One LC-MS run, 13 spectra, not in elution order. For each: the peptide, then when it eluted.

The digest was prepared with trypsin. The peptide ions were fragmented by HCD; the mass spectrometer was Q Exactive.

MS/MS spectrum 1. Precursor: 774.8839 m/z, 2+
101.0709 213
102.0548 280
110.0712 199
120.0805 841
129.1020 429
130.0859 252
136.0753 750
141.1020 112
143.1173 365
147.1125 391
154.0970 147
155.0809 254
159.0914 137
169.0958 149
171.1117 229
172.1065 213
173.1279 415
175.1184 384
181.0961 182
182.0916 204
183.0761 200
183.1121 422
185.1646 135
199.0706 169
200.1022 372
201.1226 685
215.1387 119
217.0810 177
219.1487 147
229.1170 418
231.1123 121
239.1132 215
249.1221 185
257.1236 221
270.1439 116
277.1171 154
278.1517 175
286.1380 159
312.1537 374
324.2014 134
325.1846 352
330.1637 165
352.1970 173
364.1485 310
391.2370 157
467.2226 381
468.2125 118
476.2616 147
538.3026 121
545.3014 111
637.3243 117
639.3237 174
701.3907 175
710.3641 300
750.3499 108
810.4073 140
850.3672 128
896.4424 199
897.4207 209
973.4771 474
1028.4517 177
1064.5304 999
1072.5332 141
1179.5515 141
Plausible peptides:
- QAGIDPAWAYGIMR: 99%
Peaks accounted for:
1064.5304,y9
136.0753,immonium Y
175.1184,y1
467.2226,b5-H2O
200.1022,b2
710.3641,y6
257.1236,b3
239.1132,b3-H2O
101.0709,a1
172.1065,a2
182.0916,b2-H2O
183.0761,b2-NH3
896.4424,y7
639.3237,y5
352.1970,b4-H2O
286.1380,int GID
476.2616,y4
1179.5515,y10
159.0914,immonium W
Elution time: 119.9 minutes

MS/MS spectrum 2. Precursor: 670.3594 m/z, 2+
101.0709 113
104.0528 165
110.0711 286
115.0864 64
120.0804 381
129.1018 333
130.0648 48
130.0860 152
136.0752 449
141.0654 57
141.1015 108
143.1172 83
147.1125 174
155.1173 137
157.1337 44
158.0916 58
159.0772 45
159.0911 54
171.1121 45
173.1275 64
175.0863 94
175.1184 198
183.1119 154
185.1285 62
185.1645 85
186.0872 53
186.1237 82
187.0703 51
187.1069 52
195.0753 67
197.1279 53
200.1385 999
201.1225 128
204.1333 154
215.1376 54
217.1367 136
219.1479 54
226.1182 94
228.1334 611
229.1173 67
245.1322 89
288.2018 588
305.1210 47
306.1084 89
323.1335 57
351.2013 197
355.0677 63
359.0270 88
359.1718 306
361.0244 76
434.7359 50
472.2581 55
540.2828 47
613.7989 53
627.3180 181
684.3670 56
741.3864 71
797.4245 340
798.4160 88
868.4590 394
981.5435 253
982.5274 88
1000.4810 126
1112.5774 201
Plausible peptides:
- NIMLAGISHDLR: 99%
Peaks accounted for:
200.1385,a2
228.1334,b2
288.2018,y2
868.4590,y8
797.4245,y7
359.1718,b3
110.0711,immonium H
981.5435,y9
1112.5774,y10
175.1184,y1
627.3180,y5
104.0528,immonium M
183.1119,int IS-H2O
217.1367,int IM-CO
201.1225,int IS
245.1322,int IM
143.1172,int GI-CO
229.1173,int DL
173.1275,int IS-CO
185.1285,int LA
158.0916,y1-NH3
472.2581,b4
434.7359,y8++
540.2828,y4
171.1121,int GI
157.1337,int LA-CO
Elution time: 82.4 minutes

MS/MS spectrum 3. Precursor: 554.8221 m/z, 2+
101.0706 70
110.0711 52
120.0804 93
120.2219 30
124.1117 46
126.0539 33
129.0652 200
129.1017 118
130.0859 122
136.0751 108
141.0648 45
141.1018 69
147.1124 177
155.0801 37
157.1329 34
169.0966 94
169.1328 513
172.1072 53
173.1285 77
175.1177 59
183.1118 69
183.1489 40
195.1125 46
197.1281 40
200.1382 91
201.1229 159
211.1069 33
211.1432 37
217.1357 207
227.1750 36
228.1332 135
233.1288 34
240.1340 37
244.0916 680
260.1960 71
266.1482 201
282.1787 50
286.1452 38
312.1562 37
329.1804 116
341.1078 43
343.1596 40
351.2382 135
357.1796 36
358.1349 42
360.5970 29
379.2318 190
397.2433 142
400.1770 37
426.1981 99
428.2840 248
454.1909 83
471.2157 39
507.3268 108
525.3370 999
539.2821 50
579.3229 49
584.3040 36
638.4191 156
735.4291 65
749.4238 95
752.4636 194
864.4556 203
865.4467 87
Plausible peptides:
- AGDLNLPPAIK: 99%
Peaks accounted for:
525.3370,y5
244.0916,b3
428.2840,y4
266.1482,int PPA
129.0652,b2
752.4636,y7
379.2318,int LPPA
147.1124,y1
638.4191,y6
228.1332,int LN
130.0859,y1-NH3
129.1017,y1-H2O
329.1804,a4
169.0966,int PA
200.1382,int LN-CO
454.1909,b5-NH3
260.1960,y2
101.0706,a2
141.1018,int PA-CO
735.4291,y7-NH3
282.1787,int PAI
195.1125,int PP
183.1489,int LP-CO
343.1596,int DLN
471.2157,b5
211.1432,int LP
357.1796,b4
584.3040,b6
Elution time: 73.7 minutes

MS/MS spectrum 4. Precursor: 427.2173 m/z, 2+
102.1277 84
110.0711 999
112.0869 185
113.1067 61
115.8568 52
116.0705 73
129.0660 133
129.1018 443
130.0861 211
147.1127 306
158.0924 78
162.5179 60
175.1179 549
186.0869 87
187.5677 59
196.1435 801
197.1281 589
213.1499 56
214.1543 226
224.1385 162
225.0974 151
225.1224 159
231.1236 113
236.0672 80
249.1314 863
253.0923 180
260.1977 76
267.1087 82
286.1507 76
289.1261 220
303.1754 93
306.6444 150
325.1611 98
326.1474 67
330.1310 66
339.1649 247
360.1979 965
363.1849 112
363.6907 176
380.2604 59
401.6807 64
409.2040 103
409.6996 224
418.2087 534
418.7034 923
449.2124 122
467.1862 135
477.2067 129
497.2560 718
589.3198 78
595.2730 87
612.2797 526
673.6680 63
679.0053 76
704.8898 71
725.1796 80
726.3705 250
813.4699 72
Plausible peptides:
- QLDHGQR: 99%
Peaks accounted for:
110.0711,immonium H
360.1979,y3
418.7034,precursor-NH3++
249.1314,y4++
497.2560,y4
175.1179,y1
418.2087,precursor-H2O++
612.2797,y5
339.1649,b3-H2O
214.1543,a2
112.0869,immonium R-NH3
253.0923,int DH
224.1385,b2-H2O
225.1224,b2-NH3
225.0974,int DH-CO
306.6444,y5++
477.2067,b4-NH3
363.1849,y6++
303.1754,y2
186.0869,int GQ
158.0924,y1-NH3
286.1507,y2-NH3
Elution time: 2.1 minutes

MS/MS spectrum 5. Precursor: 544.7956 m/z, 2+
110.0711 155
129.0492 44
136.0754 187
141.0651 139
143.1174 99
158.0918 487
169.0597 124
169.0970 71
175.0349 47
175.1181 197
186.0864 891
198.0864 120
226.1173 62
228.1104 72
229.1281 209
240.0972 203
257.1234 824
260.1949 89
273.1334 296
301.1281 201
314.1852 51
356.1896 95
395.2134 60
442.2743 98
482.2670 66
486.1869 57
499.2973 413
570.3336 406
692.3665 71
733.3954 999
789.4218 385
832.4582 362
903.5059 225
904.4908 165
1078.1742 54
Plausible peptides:
- NAAVYAGPAVR: 99%
Peaks accounted for:
733.3954,y7
186.0864,b2
257.1234,b3
158.0918,a2
499.2973,y5
570.3336,y6
832.4582,y8
903.5059,y9
229.1281,a3
240.0972,b3-NH3
175.1181,y1
136.0754,immonium Y
169.0597,b2-NH3
442.2743,y4
356.1896,b4
169.0970,int PA
482.2670,y5-NH3
226.1173,int AGP
Elution time: 38.6 minutes

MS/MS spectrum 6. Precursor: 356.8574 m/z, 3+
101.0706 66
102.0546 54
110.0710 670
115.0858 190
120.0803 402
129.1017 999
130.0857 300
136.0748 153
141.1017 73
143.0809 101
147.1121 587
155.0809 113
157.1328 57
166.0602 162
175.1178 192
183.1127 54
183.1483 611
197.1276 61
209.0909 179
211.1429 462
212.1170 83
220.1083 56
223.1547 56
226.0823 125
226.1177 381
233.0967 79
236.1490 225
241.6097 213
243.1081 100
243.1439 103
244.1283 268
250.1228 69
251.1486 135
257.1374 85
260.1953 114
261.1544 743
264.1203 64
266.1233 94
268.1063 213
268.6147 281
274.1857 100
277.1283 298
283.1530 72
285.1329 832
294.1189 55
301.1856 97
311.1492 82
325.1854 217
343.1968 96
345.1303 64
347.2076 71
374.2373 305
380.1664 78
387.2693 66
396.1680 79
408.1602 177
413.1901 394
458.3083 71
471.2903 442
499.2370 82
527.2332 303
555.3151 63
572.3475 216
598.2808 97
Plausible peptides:
- FHQNAPLNK: 99%
Peaks accounted for:
129.1017,y1-H2O
285.1329,b2
261.1544,y2
110.0710,immonium H
183.1483,int PL-CO
147.1121,y1
211.1429,int PL
471.2903,y4
120.0803,immonium F
413.1901,b3
374.2373,y3
527.2332,b4
130.0857,y1-NH3
244.1283,y2-NH3
236.1490,y4++
325.1854,int PLN
243.1439,y2-H2O
243.1081,int QN
266.1233,int HQ
257.1374,a2
499.2370,a4
396.1680,b3-NH3
380.1664,int HQN
101.0706,immonium Q
264.1203,b4++
Elution time: 14.6 minutes

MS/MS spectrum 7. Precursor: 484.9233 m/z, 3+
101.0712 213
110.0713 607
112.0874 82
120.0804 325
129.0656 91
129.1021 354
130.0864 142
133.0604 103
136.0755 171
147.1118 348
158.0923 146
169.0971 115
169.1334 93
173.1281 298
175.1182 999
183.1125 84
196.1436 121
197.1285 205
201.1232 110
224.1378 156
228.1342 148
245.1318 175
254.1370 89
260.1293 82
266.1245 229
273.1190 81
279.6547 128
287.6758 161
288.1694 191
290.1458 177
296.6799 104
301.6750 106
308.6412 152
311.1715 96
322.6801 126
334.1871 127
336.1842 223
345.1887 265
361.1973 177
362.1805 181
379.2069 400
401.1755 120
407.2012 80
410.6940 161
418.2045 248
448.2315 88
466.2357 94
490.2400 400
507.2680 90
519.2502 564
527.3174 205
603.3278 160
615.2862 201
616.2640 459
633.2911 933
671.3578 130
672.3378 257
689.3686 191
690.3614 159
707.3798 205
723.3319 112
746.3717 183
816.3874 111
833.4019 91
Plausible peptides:
- QLHQLSINTQDR: 99%
Peaks accounted for:
175.1182,y1
633.2911,y5
110.0713,immonium H
519.2502,y4
616.2640,y5-NH3
490.2400,b4-NH3
379.2069,b3
173.1281,int LS-CO
345.1887,b6-H2O++
418.2045,y3
266.1245,int HQ
101.0712,a1
707.3798,b6
615.2862,y5-H2O
689.3686,b6-H2O
746.3717,y6
362.1805,b3-NH3
361.1973,b3-H2O
290.1458,y2
245.1318,b4-H2O++
603.3278,b5-NH3
690.3614,b6-NH3
224.1378,b2-H2O
308.6412,y5-NH3++
228.1342,int IN
158.0923,y1-NH3
401.1755,y3-NH3
816.3874,y7-NH3
201.1232,int LS
301.6750,b5-H2O++
466.2357,int HQLS
833.4019,y7
507.2680,b4
254.1370,b4++
183.1125,int LS-H2O
112.0874,immonium R-NH3
260.1293,y4++
273.1190,y2-NH3
Elution time: 39.8 minutes

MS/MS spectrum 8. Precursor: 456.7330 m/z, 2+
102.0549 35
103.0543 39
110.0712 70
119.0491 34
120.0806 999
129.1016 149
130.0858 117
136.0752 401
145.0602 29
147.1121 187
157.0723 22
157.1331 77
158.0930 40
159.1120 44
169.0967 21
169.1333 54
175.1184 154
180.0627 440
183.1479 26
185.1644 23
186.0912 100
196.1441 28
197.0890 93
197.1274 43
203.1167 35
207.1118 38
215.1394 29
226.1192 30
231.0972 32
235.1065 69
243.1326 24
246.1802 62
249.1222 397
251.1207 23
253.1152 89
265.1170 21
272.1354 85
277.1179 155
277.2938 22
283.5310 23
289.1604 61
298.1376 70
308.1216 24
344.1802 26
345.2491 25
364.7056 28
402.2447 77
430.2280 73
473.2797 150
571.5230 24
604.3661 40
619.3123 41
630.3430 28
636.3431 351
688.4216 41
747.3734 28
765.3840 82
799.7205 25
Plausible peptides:
- FEYAINR: 99%
Peaks accounted for:
120.0806,immonium F
136.0752,immonium Y
249.1222,a2
636.3431,y5
277.1179,b2
175.1184,y1
473.2797,y4
272.1354,y2-NH3
765.3840,y6
402.2447,y3
235.1065,int YA
289.1604,y2
619.3123,y5-NH3
158.0930,y1-NH3
207.1118,int YA-CO
102.0549,immonium E
747.3734,y6-H2O
Elution time: 50.5 minutes

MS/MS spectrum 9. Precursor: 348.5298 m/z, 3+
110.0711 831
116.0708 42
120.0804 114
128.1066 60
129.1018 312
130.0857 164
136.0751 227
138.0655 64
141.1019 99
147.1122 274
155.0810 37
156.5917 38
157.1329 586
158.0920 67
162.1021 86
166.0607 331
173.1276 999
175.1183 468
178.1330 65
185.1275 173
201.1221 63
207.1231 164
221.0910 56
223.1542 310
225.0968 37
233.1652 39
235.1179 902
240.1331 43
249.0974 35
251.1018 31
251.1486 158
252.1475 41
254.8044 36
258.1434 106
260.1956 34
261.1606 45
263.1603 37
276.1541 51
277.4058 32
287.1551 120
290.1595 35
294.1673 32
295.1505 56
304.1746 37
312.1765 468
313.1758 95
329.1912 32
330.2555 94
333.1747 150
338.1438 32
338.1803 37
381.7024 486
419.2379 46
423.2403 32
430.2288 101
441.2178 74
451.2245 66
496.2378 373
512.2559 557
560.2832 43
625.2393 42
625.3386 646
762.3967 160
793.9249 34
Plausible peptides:
- LAPHIAEHR: 99%
Peaks accounted for:
235.1179,int PH
110.0711,immonium H
625.3386,y5
157.1329,a2
512.2559,y4
381.7024,y6++
312.1765,y2
175.1183,y1
223.1542,int HI-CO
185.1275,b2
207.1231,int PH-CO
762.3967,y6
251.1486,int HI
287.1551,y7+++
430.2288,y7++
313.1758,y5++
441.2178,y3
158.0920,y1-NH3
451.2245,int HIAE
295.1505,y2-NH3
419.2379,b4
156.5917,y2++
254.8044,y6+++
294.1673,y2-H2O
338.1438,int AEH
Elution time: 13.8 minutes

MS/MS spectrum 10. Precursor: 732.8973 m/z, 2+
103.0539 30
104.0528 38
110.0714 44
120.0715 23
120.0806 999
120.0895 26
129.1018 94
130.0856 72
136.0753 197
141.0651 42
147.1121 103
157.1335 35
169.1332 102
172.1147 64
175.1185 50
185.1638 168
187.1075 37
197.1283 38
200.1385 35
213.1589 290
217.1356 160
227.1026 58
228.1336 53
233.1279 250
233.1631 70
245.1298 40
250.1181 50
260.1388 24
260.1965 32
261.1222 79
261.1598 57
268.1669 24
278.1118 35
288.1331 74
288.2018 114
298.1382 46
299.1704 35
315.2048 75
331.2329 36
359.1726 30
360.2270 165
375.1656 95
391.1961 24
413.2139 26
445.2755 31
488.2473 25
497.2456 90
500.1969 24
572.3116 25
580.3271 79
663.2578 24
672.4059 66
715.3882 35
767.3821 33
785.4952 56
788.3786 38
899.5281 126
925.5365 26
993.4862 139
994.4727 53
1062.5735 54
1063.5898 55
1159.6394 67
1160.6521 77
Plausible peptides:
- GTFPYNLNLNALK: 99%
Peaks accounted for:
120.0806,immonium F
136.0753,immonium Y
899.5281,y8
147.1121,y1
375.1656,int PYN
129.1018,y1-H2O
580.3271,y10++
1160.6521,y10 iso1
288.1331,b3-H2O
130.0856,y1-NH3
1159.6394,y10
672.4059,y6
785.4952,y7
1062.5735,y9
141.0651,b2-H2O
331.2329,y3
299.1704,int LNA
260.1965,y2
445.2755,y4
413.2139,int NLNA
488.2473,int PYNL
391.1961,int YNL
Elution time: 120.8 minutes

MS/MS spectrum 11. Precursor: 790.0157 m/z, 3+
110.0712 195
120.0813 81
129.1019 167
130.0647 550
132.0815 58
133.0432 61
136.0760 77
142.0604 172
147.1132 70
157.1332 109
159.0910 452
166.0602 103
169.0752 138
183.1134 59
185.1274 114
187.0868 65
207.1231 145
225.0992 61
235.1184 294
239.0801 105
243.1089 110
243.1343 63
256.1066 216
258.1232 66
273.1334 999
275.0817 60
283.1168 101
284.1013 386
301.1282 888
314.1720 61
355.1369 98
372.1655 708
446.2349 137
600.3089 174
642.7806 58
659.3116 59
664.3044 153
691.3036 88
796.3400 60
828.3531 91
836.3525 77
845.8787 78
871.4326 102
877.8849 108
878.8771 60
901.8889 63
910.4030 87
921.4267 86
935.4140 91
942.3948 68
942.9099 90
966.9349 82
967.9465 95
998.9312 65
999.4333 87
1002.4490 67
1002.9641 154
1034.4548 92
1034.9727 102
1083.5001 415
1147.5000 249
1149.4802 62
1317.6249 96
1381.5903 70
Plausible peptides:
- NWALEVC(+57.02)NPHPDVGDAM(+15.99)PSSR: 99%
Peaks accounted for:
273.1334,a2
301.1282,b2
372.1655,b3
159.0910,immonium W
1083.5001,y11-CH4SO
284.1013,b2-NH3
235.1184,int PH
1147.5000,y11
110.0712,immonium H
600.3089,y6-CH4SO
664.3044,y6
207.1231,int PH-CO
446.2349,y4
185.1274,int AL
157.1332,int AL-CO
877.8849,y16++
283.1168,b2-H2O
355.1369,b3-NH3
1034.4548,y19++
935.4140,y9
828.3531,y15++
691.3036,y13++
999.4333,y18++ iso1
910.4030,y17-CH4SO++
966.9349,y18-CH4SO++
845.8787,y16-CH4SO++
836.3525,y8
1381.5903,y13
942.3948,y17++
258.1232,int WA
998.9312,y18++
243.1343,int LE
133.0432,immonium C(cam)
314.1720,int ALE
796.3400,y15-CH4SO++
275.0817,int C(+57.02)N
659.3116,y13-CH4SO++
642.7806,y12++
Elution time: 85.4 minutes

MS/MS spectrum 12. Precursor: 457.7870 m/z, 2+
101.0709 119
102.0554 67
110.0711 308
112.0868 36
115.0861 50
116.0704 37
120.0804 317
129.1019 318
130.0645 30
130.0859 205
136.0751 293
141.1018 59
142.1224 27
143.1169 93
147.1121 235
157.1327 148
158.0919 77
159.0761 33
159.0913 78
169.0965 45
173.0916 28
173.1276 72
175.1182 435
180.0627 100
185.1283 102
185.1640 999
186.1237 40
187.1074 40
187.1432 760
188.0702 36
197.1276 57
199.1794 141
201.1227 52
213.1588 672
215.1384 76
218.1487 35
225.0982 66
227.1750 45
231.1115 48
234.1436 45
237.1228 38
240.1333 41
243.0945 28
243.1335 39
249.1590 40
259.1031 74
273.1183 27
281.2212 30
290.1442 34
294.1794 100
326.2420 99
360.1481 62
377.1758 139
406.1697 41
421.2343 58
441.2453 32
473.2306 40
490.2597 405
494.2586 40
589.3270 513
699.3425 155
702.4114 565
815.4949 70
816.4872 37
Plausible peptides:
- VLIVLSDR: 99%
Peaks accounted for:
185.1640,a2
213.1588,b2
702.4114,y6
589.3270,y5
175.1182,y1
490.2597,y4
199.1794,int LI-CO
377.1758,y3
326.2420,b3
158.0919,y1-NH3
173.1276,int LS-CO
815.4949,y7
360.1481,y3-NH3
201.1227,int LS
227.1750,int LI
473.2306,y4-NH3
237.1228,y4-NH3++
112.0868,immonium R-NH3
290.1442,y2
273.1183,y2-NH3
Elution time: 71.2 minutes

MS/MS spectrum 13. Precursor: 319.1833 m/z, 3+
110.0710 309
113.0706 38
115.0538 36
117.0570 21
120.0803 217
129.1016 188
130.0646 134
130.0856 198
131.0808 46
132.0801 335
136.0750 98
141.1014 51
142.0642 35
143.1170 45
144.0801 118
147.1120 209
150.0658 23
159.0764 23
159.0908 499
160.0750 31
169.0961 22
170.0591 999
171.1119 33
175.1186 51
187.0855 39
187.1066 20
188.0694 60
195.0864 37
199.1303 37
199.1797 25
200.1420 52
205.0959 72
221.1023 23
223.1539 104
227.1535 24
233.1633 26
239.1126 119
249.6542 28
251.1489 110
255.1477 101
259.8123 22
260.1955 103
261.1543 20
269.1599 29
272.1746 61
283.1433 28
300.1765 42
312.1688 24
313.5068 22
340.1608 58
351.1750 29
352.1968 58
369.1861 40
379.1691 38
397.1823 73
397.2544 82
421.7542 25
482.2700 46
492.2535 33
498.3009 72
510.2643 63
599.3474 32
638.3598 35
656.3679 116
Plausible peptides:
- WLGTTHIK: 99%
Peaks accounted for:
159.0908,immonium W
110.0710,immonium H
147.1120,y1
130.0856,y1-NH3
129.1016,y1-H2O
656.3679,y6
260.1955,y2
397.2544,y3
397.1823,int GTTH
498.3009,y4
272.1746,a2
352.1968,int THI
340.1608,int TTH
300.1765,y5++
199.1303,y3++
638.3598,y6-H2O
599.3474,y5
249.6542,y4++
313.5068,precursor-NH3+++
Elution time: 35.3 minutes